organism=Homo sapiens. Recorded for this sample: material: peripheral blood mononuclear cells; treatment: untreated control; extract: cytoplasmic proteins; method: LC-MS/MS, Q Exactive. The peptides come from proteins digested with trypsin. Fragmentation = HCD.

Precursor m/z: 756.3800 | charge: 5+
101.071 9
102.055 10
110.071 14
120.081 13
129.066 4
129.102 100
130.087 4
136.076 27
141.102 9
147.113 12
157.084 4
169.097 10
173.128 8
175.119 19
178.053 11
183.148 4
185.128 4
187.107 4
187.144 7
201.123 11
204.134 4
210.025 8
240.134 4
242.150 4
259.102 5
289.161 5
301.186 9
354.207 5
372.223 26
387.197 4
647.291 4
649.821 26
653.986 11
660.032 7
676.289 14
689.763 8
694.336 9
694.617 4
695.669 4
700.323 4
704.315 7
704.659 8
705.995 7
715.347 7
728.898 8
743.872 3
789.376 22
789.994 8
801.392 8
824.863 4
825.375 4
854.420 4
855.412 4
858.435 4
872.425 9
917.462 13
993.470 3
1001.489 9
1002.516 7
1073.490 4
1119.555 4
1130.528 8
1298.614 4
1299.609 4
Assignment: KYMEENDQLKKGAAVDGGKLDVGNAEVKLEEENR with an M+1 precursor
Posterior probability: 50%
Lower-ranked matches: KYMEEN(+0.98)DQLKKGAAVDGGKLDVGNAEVKLEEENR, probability 25%; KYMEENDQ(+0.98)LKKGAAVDGGKLDVGNAEVKLEEENR, probability 15%
Protein match: B-cell receptor-associated protein 31 (BCAP31, P51572)
Residues: 149-182
Peaks accounted for for the first candidate:
101.071 9 imm. Q
102.055 10 imm. E
110.071 14 ?
120.081 13 ?
129.066 4 ?
129.102 100 ?
130.087 4 ?
136.076 27 imm. Y
141.102 9 ?
147.113 12 ?
157.084 4 ?
169.097 10 ?
173.128 8 ?
175.119 19 y1+
178.053 11 ?
183.148 4 ?
185.128 4 ?
187.107 4 ?
187.144 7 ?
201.123 11 ?
204.134 4 ?
210.025 8 ?
240.134 4 ?
242.150 4 internal AAV
259.102 5 ?
289.161 5 y2+
301.186 9 ?
354.207 5 ?
372.223 26 ?
387.197 4 ?
647.291 4 ?
649.821 26 ?
653.986 11 ?
660.032 7 ?
676.289 14 y5+
689.763 8 ?
694.336 9 y12++
694.617 4 ?
695.669 4 ?
700.323 4 ?
704.315 7 ?
704.659 8 ?
705.995 7 ?
715.347 7 ?
728.898 8 ?
743.872 3 y13++
789.376 22 y6+
789.994 8 ?
801.392 8 y14++
824.863 4 ?
825.375 4 ?
854.420 4 b24+++
855.412 4 ?
858.435 4 ?
872.425 9 ?
917.462 13 y7+
993.470 3 ?
1001.489 9 ?
1002.516 7 ?
1073.490 4 ?
1119.555 4 ?
1130.528 8 ?
1298.614 4 ?
1299.609 4 ?